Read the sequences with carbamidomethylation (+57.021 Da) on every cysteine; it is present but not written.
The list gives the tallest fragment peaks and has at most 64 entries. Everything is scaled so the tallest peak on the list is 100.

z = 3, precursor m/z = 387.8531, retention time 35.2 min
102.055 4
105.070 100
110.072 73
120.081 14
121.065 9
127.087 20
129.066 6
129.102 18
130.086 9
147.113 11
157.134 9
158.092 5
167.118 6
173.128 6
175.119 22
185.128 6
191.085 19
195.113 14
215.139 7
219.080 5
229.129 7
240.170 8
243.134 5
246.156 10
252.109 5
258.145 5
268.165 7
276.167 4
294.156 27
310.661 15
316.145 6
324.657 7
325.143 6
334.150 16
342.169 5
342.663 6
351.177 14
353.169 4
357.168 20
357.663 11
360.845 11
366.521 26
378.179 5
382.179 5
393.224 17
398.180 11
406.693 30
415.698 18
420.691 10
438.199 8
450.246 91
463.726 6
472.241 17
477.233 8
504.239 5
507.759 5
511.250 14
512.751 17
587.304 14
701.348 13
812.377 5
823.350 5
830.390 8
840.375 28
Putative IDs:
1. M[Oxidation]ALENHGFAR (confidence 99%)
Modified residues: oxidation on M1
Elemental formula: C49H76N16O15S
Calculated mass: 1160.5397 Da
Bonds covered: 9 of 9
From protein: Inter-alpha-trypsin inhibitor heavy chain H3 (ITIH3, Q06033)
Species: Homo sapiens
Measured neutral mass: 1160.537 Da
Labelled peaks:
102.055 4 Imm-E
105.070 100 none
110.072 73 Imm-H
120.081 14 Imm-F
121.065 9 none
127.087 20 none
129.066 6 none
129.102 18 none
130.086 9 none
147.113 11 none
157.134 9 internal AL-CO
158.092 5 y1-NH3
167.118 6 none
173.128 6 none
175.119 22 y1
185.128 6 internal AL
191.085 19 a2
195.113 14 none
215.139 7 internal LE-CO
219.080 5 b2
229.129 7 y2-NH3
240.170 8 none
243.134 5 internal LE
246.156 10 y2
252.109 5 internal NH
258.145 5 none
268.165 7 b3-CH4SO
276.167 4 none
294.156 27 y5(2+)
310.661 15 none
316.145 6 none
324.657 7 none
325.143 6 none
334.150 16 none
342.169 5 none
342.663 6 y6-NH3(2+)
351.177 14 y6(2+)
353.169 4 none
357.168 20 none
357.663 11 none
360.845 11 none
366.521 26 precursor-CH4SO(3+)
378.179 5 none
382.179 5 precursor-NH3(3+)
393.224 17 y3
398.180 11 none
406.693 30 y7-H2O(2+)
415.698 18 y7(2+)
420.691 10 none
438.199 8 none
450.246 91 y4
463.726 6 y8-NH3(2+)
472.241 17 y8(2+)
477.233 8 none
504.239 5 none
507.759 5 y9(2+)
511.250 14 b5-CH4SO
512.751 17 none
587.304 14 y5
701.348 13 y6
812.377 5 y7-H2O
823.350 5 none
830.390 8 y7
840.375 28 none

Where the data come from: Species: Homo sapiens. Conditions of this sample: extract: depleted plasma, basic reversed-phase peptide fraction; fraction: 7. Fragment ions were generated by HCD.